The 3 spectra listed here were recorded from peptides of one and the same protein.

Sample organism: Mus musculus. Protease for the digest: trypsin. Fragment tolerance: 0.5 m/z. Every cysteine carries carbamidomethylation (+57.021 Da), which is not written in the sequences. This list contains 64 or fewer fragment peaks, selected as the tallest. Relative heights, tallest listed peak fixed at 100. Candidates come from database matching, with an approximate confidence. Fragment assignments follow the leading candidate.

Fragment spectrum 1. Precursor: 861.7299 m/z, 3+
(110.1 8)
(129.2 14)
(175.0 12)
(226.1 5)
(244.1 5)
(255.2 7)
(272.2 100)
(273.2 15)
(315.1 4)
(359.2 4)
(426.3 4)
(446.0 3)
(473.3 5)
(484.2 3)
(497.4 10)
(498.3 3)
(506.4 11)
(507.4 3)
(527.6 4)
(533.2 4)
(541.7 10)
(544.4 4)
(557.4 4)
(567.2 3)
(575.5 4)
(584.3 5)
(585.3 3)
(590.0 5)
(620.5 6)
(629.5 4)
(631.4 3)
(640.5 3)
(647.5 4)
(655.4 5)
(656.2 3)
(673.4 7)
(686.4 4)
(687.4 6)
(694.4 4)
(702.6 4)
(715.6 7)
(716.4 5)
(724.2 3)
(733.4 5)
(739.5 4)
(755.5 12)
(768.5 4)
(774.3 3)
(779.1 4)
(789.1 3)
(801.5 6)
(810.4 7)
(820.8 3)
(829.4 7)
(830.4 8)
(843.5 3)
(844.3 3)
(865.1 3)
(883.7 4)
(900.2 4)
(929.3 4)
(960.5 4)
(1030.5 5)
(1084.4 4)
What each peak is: 175.0 [y1] | 272.2 [y2] | 686.4 [y6] | 801.5 [y7] | 929.3 [y8] | 1030.5 [y9] | 244.1 [b2] | 315.1 [b3] | 673.4 [b6] | 810.4 [b7] | 506.4 [b9++] | 541.7 [b10++] | 226.1 [b2-H2O] | 497.4 [b9-H2O++] | 110.1 [immonium H]
Leading candidate: KDAQMVHSNALNEDTQDELGDPR (prob. 0.99)

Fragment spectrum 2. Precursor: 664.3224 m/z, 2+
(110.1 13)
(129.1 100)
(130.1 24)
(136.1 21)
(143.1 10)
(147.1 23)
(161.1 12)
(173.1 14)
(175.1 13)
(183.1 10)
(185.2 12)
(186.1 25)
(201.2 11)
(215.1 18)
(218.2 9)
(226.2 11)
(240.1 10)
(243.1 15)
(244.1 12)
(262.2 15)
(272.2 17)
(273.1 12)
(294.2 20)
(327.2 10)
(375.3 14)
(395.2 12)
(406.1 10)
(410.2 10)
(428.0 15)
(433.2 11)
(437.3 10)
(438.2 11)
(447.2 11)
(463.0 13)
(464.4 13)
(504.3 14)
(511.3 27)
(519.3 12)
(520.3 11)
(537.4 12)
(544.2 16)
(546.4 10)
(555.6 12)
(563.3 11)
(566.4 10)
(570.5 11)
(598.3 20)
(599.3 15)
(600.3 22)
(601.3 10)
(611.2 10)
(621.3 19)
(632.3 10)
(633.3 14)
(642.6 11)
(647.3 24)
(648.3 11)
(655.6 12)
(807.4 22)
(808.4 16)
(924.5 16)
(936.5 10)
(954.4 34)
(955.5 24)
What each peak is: 147.1 [y1] | 262.2 [y2] | 375.3 [y3] | 633.3 [y5] | 807.4 [y7] | 954.4 [y8] | 570.5 [y10++] | 129.1 [y1-H2O] | 161.1 [a2] | 218.2 [a3] | 504.3 [y4 or b5-NH3] | 655.6 [p-H2O++] | 955.5 [y8 M+1]
Leading candidate: TSGKFSSEELDK (prob. 0.99)

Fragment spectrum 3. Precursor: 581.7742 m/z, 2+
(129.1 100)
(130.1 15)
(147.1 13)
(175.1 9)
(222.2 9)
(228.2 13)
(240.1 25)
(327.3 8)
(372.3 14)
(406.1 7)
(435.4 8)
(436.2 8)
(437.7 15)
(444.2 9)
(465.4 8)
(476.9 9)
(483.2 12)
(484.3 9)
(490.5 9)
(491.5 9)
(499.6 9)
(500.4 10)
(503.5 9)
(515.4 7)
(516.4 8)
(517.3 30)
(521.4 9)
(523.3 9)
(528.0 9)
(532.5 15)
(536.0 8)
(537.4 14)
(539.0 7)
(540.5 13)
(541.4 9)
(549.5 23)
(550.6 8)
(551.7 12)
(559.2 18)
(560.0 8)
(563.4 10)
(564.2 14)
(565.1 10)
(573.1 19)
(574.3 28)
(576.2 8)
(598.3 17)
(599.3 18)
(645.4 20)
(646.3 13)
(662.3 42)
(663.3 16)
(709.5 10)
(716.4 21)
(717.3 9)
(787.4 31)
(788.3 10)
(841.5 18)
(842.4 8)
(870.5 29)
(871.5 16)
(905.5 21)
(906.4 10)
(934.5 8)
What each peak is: 147.1 [y1] | 662.3 [y6] | 905.5 [y8] | 517.3 [y9++] | 372.3 [b3] | 598.3 [b5] | 129.1 [y1-H2O] | 240.1 [b2-H2O] | 483.2 [b4-H2O] | 573.1 [p-H2O++] | 663.3 [y6 M+1] | 906.4 [y8 M+1]
Leading candidate: EKNEPEM(+15.99)AAK (prob. 0.99)

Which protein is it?
Alpha-2-macroglobulin receptor-associated protein (Lrpap1, P55302).

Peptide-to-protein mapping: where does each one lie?
EKNEPEMAAK (41-50), KDAQMVHSNALNEDTQDELGDPR (131-153), TSGKFSSEELDK (163-174).

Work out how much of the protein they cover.
The peptides include 45 of the 360 residues of the protein (12%).